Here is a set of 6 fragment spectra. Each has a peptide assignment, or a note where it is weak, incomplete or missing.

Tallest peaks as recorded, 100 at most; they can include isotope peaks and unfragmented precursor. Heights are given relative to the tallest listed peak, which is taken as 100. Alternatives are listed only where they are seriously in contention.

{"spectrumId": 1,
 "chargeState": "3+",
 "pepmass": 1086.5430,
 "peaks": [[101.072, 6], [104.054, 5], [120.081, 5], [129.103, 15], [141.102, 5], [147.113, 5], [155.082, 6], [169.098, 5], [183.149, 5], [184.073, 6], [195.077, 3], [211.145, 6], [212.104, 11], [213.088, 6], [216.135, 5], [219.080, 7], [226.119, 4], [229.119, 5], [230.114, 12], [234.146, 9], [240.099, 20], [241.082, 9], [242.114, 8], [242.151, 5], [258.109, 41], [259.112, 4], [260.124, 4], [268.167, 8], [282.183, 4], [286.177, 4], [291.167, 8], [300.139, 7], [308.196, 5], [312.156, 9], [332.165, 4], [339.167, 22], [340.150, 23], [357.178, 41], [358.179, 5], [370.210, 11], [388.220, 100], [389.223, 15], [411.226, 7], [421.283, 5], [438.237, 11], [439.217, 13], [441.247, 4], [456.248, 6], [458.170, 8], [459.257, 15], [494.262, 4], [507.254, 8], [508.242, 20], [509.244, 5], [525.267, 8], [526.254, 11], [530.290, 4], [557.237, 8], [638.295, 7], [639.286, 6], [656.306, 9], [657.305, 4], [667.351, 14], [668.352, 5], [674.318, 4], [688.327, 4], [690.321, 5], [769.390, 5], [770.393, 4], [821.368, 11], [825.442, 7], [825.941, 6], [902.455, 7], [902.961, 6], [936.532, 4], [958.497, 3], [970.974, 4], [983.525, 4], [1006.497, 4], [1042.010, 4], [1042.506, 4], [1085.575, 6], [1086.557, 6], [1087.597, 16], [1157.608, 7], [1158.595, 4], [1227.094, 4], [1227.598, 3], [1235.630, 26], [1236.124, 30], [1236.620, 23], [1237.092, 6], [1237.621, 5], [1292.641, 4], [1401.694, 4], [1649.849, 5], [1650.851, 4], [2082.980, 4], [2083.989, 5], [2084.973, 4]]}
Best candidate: QEVVSMIPPLLMDLRPGMTVLDMC(+57.02)AAPGSK isolated at M+1
Estimated confidence: high
Theoretical neutral mass: 3255.6198 Da | Bonds covered: 14 of 29
Peak identities: 101.072 [a(1)], 104.054 [imm. M], 129.103 [y(1)-18], 141.102 [internal AP-28], 147.113 [y(1)], 155.082 [internal PG], 169.098 [internal AP], 183.149 [internal IP-28], 211.145 [internal IP], 216.135 [y(2)-18], 219.080 [internal SM], 226.119 [internal APG], 229.119 [internal EV], 230.114 [a(2)], 234.146 [y(2)], 240.099 [b(2)-18], 241.082 [b(2)-17], 242.114 [internal PGS], 258.109 [b(2)], 259.112 [b(2) 13C], 268.167 [internal VVS-18], 286.177 [internal VVS], 291.167 [y(3)], 308.196 [internal IPP], 332.165 [internal SMI], 339.167 [b(3)-18], 340.150 [b(3)-17], 357.178 [b(3)], 358.179 [b(3) 13C], 370.210 [y(4)-18], 388.220 [y(4)], 389.223 [y(4) 13C], 421.283 [internal IPPL], 438.237 [b(4)-18], 439.217 [b(4)-17], 441.247 [y(5)-18], 456.248 [b(4)], 459.257 [y(5)], 525.267 [b(5)-18], 526.254 [b(5)-17], 530.290 [y(6)], 656.306 [b(6)-18], 657.305 [b(6)-18 13C], 667.351 [internal PPLLMD], 668.352 [internal PPLLMD 13C], 674.318 [b(6)], 690.321 [y(7)], 769.390 [b(7)-18], 770.393 [b(7)-18 13C], 821.368 [y(8)], 902.455 [y(17)^2+], 902.961 [y(17)^2+ 13C], 1227.094 [y(23)-17^2+], 1227.598 [y(23)-17^2+ 13C], 1235.630 [y(23)^2+], 1236.124 [y(23)^2+ 13C], 1236.620 [y(23)^2+ 13C2]

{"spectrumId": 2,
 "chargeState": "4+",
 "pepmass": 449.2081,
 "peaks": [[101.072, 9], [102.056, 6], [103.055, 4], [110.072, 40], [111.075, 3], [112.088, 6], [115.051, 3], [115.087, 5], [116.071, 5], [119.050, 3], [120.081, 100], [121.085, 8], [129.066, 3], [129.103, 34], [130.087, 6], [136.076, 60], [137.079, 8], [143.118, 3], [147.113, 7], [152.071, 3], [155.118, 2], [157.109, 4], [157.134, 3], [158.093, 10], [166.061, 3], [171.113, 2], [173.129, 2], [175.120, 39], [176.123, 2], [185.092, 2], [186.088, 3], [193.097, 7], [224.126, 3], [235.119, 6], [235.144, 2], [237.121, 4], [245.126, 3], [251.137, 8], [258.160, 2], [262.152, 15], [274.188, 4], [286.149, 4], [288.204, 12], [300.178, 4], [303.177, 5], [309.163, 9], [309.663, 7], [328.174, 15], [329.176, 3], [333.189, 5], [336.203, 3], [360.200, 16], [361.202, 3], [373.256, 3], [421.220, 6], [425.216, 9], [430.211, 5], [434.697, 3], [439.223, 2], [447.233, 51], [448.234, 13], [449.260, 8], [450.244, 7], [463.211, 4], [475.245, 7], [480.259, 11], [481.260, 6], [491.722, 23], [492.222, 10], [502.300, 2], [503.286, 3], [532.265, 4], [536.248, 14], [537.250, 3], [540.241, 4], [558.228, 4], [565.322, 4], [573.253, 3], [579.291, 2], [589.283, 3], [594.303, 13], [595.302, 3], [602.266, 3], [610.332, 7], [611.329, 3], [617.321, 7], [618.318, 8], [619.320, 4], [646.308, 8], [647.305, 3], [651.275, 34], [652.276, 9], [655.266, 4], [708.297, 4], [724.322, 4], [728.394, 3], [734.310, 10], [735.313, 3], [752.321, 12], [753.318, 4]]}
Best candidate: RGGGFGGGYGGGRDDSYR isolated at M+3
Estimated confidence: high
Theoretical neutral mass: 1789.7881 Da | Bonds covered: 12 of 17
Peak identities: 112.088 [imm. R-17], 120.081 [imm. F], 121.085 [imm. F 13C], 136.076 [imm. Y], 137.079 [imm. Y 13C], 157.109 [y(1)-18], 158.093 [y(1)-17], 175.120 [y(1)], 176.123 [y(1) 13C], 300.178 [a(4)], 328.174 [b(4)], 329.176 [b(4) 13C], 425.216 [y(3)], 434.697 [y(7)^2+], 463.211 [y(8)^2+], 475.245 [b(5)], 491.722 [y(9)^2+], 492.222 [y(9)^2+ 13C], 532.265 [b(6)], 540.241 [y(4)], 573.253 [y(10)^2+], 589.283 [b(7)], 646.308 [b(8)], 655.266 [y(5)], 752.321 [y(15)-17^2+]

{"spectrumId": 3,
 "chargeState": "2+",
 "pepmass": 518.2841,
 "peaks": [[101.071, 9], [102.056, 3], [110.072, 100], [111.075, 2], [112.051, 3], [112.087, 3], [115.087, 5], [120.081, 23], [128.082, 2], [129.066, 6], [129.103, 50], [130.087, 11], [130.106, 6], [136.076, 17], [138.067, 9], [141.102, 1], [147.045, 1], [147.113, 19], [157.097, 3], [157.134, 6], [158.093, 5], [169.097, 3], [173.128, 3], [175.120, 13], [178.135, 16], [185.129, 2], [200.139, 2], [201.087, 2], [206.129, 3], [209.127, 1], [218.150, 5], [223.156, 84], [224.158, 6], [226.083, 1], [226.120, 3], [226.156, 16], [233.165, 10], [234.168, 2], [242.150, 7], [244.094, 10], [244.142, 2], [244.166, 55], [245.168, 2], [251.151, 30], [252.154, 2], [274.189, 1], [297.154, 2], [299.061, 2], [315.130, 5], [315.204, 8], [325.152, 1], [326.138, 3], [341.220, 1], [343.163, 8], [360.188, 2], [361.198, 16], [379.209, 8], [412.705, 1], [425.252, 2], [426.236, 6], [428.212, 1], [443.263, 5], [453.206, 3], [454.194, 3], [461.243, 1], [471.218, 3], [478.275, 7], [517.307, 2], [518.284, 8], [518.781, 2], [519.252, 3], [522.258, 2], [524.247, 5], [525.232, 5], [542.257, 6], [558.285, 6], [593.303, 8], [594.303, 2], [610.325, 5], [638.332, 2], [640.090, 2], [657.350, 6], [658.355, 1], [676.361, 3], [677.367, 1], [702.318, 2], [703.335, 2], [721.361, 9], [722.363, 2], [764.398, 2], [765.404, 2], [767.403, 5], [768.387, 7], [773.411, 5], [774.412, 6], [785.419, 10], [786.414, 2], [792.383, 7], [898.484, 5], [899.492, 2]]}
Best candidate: HIQVN(+0.98)QAPK
Estimated confidence: high
Theoretical neutral mass: 1034.5509 Da | Bonds covered: 8 of 8
Peak identities: 101.071 [imm. Q], 110.072 [imm. H], 111.075 [imm. H 13C], 129.103 [y(1)-18], 130.087 [y(1)-17], 130.106 [y(1)-18 13C], 141.102 [internal AP-28], 147.113 [y(1)], 169.097 [internal AP], 223.156 [a(2)], 224.158 [a(2) 13C], 226.156 [y(2)-18], 242.150 [internal IQ], 244.094 [internal N(+0.98)Q], 244.166 [y(2)], 245.168 [y(2) 13C], 251.151 [b(2)], 252.154 [b(2) 13C], 297.154 [b(5)^2+], 315.130 [internal N(+0.98)QA], 315.204 [y(3)], 341.220 [internal IQV], 343.163 [internal QVN(+0.98)], 361.198 [b(3)-18], 379.209 [b(3)], 425.252 [y(4)-18], 426.236 [y(4)-17], 443.263 [y(4)], 461.243 [b(4)-17], 471.218 [internal QVN(+0.98)Q], 478.275 [b(4)], 518.284 [precursor^2+], 518.781 [precursor^2+ 13C], 558.285 [y(5)], 593.303 [b(5)], 594.303 [b(5) 13C], 657.350 [y(6)], 658.355 [y(6) 13C], 721.361 [b(6)], 722.363 [b(6) 13C], 768.387 [y(7)-17], 785.419 [y(7)], 898.484 [y(8)], 899.492 [y(8) 13C]

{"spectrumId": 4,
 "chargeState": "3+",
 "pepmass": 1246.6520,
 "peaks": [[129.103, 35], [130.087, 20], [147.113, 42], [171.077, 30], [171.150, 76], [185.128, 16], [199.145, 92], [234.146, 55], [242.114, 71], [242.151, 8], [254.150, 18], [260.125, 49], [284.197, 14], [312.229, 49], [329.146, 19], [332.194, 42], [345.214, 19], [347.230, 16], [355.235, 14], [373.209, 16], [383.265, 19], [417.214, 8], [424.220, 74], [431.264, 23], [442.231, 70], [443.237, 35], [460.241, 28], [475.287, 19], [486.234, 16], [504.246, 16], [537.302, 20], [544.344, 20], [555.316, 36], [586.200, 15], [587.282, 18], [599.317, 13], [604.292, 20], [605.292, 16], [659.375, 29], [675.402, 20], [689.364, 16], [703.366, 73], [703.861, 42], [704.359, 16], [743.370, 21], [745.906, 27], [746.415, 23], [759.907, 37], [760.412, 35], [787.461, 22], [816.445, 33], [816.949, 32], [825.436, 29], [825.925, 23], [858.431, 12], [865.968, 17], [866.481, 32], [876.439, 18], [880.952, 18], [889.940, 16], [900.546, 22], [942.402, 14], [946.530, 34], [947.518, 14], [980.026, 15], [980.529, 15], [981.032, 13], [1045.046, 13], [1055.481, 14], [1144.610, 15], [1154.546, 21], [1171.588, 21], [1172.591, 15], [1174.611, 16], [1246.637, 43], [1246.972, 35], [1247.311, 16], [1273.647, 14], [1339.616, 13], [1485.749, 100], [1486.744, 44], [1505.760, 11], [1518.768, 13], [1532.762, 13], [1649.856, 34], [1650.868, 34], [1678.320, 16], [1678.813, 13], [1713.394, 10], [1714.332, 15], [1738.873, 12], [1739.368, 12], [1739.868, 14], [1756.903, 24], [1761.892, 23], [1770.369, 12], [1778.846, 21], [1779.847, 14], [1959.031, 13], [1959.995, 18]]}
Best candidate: VVLAAC(+57.02)SWQRPHLIVLDEPTNYLDRDSLGALSK isolated at M+1
Estimated confidence: high
Theoretical neutral mass: 3735.9407 Da | Bonds covered: 17 of 32
Peak identities: 129.103 [y(1)-18], 130.087 [y(1)-17], 147.113 [y(1)], 171.150 [a(2)], 199.145 [b(2)], 234.146 [y(2)], 242.151 [internal LGA], 284.197 [internal VLA], 312.229 [b(3)], 347.230 [y(3)], 355.235 [internal VLAA], 383.265 [b(4)], 475.287 [y(5)], 675.402 [y(7)], 703.366 [b(12)^2+], 759.907 [b(13)^2+], 760.412 [b(13)^2+ 13C], 816.445 [b(14)^2+], 816.949 [b(14)^2+ 13C], 825.436 [y(15)^2+], 865.968 [b(15)^2+], 880.952 [y(16)-18^2+], 889.940 [y(16)^2+], 946.530 [y(9)], 980.026 [b(17)^2+], 980.529 [b(17)^2+ 13C], 981.032 [b(17)^2+ 13C2], 1045.046 [y(19)-17^2+], 1171.588 [b(10)], 1172.591 [b(10) 13C], 1273.647 [b(22)-17^2+], 1518.768 [y(26)^2+], 1649.856 [y(15)], 1650.868 [y(15) 13C], 1713.394 [y(30)^2+], 1761.892 [y(16)-17], 1959.031 [b(17)]

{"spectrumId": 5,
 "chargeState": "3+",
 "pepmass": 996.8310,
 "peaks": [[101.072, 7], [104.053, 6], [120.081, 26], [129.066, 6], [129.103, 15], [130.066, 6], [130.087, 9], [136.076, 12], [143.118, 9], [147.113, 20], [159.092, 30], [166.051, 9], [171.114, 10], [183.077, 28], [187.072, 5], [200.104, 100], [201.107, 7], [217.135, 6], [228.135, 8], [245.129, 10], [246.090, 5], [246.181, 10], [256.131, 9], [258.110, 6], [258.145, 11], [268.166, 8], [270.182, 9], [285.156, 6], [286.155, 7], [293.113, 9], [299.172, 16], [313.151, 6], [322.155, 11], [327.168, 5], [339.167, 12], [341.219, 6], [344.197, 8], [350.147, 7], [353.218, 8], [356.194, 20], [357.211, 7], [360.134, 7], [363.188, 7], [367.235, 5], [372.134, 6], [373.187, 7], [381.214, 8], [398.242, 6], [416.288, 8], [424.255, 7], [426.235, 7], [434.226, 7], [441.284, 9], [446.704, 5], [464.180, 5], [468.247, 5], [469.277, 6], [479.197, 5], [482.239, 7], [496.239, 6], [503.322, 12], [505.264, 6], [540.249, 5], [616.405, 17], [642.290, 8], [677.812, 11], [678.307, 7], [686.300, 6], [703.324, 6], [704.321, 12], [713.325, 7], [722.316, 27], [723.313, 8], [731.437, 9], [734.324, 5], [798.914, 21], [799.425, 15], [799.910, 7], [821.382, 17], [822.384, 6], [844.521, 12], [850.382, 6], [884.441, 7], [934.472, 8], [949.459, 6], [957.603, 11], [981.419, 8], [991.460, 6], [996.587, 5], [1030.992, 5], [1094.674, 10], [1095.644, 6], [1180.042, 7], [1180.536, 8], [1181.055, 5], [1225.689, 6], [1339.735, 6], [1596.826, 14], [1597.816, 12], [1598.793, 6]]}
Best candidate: AQVGISSVWYEGN(+0.98)PC(+57.02)NMHLLDLSGLVK
Estimated confidence: medium
Alternatives: AQVGISSVWYEGNPC(+57.02)NMHLLDLSGLVK isolated at M+1 - very low
Peak identities under the best match: 101.072 [imm. Q], 104.053 [imm. M], 129.103 [y(1)-18], 130.087 [y(1)-17], 136.076 [imm. Y], 143.118 [internal GI-28], 147.113 [y(1)], 159.092 [imm. W], 171.114 [internal GI], 183.077 [b(2)-17], 187.072 [internal EG], 200.104 [b(2)], 201.107 [b(2) 13C], 228.135 [internal QV], 246.090 [internal NM], 246.181 [y(2)], 258.145 [internal GIS], 270.182 [internal VGI], 285.156 [internal QVG], 286.155 [internal VW], 293.113 [internal YE], 299.172 [b(3)], 339.167 [b(4)-17], 356.194 [b(4)], 357.211 [y(7)-18^2+], 372.134 [internal PC(+57.02)N], 373.187 [internal SVW], 398.242 [internal QVGI], 416.288 [y(4)], 441.284 [a(5)], 469.277 [b(5)], 479.197 [internal WYE], 503.322 [y(5)], 616.405 [y(6)], 731.437 [y(7)], 798.914 [y(14)^2+], 844.521 [y(8)], 949.459 [y(17)^2+], 957.603 [y(9)], 1030.992 [y(18)^2+], 1094.674 [y(10)], 1225.689 [y(11)], 1339.735 [y(12)], 1596.826 [y(14)], 1597.816 [y(14) 13C]

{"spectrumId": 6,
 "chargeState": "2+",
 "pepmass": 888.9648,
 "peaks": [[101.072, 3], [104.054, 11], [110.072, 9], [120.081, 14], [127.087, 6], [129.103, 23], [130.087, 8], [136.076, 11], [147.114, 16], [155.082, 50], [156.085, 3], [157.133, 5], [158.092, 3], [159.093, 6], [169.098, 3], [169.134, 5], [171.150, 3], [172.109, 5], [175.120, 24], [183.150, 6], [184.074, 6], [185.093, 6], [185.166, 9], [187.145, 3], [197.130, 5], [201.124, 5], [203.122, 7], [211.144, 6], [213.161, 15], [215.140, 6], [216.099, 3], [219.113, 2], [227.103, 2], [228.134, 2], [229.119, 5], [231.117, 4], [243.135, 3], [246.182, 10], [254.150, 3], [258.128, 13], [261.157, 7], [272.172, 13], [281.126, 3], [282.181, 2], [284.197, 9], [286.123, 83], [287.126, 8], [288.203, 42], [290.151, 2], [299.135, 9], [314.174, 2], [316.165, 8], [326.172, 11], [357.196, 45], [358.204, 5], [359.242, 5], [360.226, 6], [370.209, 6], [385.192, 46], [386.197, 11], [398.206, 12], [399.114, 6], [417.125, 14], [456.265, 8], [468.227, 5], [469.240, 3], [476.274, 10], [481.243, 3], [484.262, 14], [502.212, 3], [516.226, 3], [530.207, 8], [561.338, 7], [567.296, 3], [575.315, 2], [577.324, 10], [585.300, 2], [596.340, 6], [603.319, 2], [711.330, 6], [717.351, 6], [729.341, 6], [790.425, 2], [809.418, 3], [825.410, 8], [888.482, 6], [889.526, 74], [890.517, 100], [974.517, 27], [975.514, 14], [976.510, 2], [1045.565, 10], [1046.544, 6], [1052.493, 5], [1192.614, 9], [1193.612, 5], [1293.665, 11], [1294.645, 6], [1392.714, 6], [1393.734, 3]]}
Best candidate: PGMVVTFAPSNVTTEVK
Estimated confidence: high
Theoretical neutral mass: 1775.9128 Da | Bonds covered: 12 of 16
Peak identities: 104.054 [imm. M], 120.081 [imm. F], 127.087 [a(2)], 129.103 [y(1)-18], 130.087 [y(1)-17], 147.114 [y(1)], 155.082 [b(2)], 156.085 [b(2) 13C], 169.098 [internal AP], 185.093 [internal PS], 201.124 [internal VT], 203.122 [internal MV-28], 219.113 [internal FA], 229.119 [internal EV], 231.117 [internal MV], 246.182 [y(2)], 258.128 [a(3)], 281.126 [internal PSN-18], 286.123 [b(3)], 287.126 [b(3) 13C], 299.135 [internal PSN], 316.165 [internal FAP], 357.196 [a(4)], 358.204 [y(3)-17], 385.192 [b(4)], 386.197 [b(4) 13C], 398.206 [internal PSNV], 456.265 [a(5)], 476.274 [y(4)], 484.262 [b(5)], 567.296 [b(6)-18], 577.324 [y(5)], 585.300 [b(6)], 790.425 [y(7)], 974.517 [y(9)], 975.514 [y(9) 13C], 976.510 [y(9) 13C2], 1045.565 [y(10)], 1192.614 [y(11)], 1193.612 [y(11) 13C], 1293.665 [y(12)], 1392.714 [y(13)]

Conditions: Species: Neurospora crassa. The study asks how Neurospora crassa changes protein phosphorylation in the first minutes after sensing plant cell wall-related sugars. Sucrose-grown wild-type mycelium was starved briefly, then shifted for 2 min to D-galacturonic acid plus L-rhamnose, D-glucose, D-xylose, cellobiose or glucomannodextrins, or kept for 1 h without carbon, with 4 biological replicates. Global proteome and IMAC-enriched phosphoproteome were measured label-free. Sample conditions: strain: FGSC 2489; genotype: wild type; medium: Vogel's salts, pre-grown on 2% sucrose; treatment: D-xylose; dose: 2 mM; time: 2 minute. The enzyme used for digestion was trypsin. Analysis was carried out on Q Exactive.